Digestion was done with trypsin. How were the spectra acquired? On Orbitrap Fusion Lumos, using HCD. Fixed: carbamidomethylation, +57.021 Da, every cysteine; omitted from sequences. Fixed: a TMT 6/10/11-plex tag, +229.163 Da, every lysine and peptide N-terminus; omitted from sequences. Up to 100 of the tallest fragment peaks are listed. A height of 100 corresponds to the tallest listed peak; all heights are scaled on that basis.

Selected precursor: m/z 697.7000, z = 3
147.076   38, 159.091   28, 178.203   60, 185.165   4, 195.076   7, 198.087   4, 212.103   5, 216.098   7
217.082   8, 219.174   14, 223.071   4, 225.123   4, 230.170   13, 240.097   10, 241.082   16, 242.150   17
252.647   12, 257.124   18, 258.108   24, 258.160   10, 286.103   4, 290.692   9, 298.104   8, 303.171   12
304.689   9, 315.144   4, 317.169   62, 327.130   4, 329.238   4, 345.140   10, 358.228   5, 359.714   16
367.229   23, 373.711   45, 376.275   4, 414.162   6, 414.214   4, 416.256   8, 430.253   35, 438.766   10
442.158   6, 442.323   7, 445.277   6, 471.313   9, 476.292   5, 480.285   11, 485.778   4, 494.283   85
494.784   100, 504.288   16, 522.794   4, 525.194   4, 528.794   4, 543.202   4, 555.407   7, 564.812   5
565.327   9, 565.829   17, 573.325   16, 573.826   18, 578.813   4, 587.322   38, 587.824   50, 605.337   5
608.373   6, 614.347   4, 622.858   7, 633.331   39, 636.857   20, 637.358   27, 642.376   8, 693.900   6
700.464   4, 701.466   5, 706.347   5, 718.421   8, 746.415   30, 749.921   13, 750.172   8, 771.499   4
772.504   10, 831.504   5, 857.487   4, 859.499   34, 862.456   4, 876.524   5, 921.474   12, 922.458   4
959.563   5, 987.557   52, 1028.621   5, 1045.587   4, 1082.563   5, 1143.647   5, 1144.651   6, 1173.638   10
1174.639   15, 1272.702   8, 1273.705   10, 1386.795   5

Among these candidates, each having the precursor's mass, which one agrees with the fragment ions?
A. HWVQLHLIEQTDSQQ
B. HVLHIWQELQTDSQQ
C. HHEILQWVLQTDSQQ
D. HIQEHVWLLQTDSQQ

C, i.e. HHEILQWVLQTDSQQ.

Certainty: high, 99%
Annotated peaks:
147.076,y1
159.091,imm. W
198.087,int(SQ-H2O)
216.098,int(SQ)
217.082,int(TD)
230.170,whole tag
242.150,int(LQ)
252.647,b2^2
257.124,y2-H2O
258.108,y2-NH3
315.144,int(QW)
317.169,b3^2
345.140,y3-NH3
367.229,b1
373.711,b4^2
414.214,int(QWV)
430.253,b5^2
476.292,a2
494.283,b6^2
494.784,b6^2 M+1
504.288,b2
578.813,b7-NH3^2
587.322,b7^2
587.824,b7^2 M+1
605.337,a3
633.331,b3
636.857,b8^2
637.358,b8^2 M+1
718.421,a4
746.415,b4
831.504,a5
859.499,b5
959.563,a6
987.557,b6
1173.638,b7
1272.702,b8
1273.705,b8 M+1